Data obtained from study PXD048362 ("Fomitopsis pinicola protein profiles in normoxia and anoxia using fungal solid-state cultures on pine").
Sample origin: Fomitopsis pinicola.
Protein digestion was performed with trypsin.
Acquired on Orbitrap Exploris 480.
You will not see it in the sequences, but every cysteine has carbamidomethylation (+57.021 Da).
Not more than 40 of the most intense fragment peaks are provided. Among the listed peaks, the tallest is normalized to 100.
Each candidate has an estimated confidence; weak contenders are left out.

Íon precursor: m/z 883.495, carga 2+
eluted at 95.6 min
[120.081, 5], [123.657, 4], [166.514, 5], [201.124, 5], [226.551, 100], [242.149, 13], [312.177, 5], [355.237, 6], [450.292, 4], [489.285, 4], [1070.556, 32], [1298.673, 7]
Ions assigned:
b2: 242.149
b3: 355.237
y11: 1070.556
y13: 1298.673
Proposed sequence: IQLLDLPGIVEGASQGR, strong
Modifications: none
Molecular formula: C77H132N22O25
Backbone bonds with an ion: 4 of 16